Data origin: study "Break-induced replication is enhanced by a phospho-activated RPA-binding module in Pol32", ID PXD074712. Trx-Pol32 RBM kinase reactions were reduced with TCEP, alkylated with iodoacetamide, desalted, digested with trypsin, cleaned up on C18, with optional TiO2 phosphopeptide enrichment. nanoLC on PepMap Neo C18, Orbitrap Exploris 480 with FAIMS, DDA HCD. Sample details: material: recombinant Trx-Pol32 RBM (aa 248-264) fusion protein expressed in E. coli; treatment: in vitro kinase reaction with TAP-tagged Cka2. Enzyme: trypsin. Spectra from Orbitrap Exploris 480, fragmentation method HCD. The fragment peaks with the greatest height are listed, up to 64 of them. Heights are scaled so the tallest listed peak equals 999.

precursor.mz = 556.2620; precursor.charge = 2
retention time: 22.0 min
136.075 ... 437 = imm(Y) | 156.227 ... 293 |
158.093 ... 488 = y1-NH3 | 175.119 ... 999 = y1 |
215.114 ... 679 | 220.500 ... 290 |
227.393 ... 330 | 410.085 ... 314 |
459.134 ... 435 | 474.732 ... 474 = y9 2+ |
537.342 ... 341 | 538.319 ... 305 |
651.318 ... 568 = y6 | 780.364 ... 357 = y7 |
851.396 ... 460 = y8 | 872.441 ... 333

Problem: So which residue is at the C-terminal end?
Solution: That is arginine (R).

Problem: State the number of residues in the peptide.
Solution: Its length is 10 residues.

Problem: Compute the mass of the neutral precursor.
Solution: (m/z − 1.00728) × 2 = 1110.509 Da.

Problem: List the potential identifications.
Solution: YPAEFSGGQR
How sure: 99%
Runners-up: nothing close

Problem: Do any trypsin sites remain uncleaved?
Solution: No missed sites.

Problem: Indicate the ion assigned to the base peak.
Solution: The ion y1 gives the peak at m/z 175.119; it corresponds to the last residue (R), charge 1+.

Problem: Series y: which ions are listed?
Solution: y1, y6, y7, y8 and y9.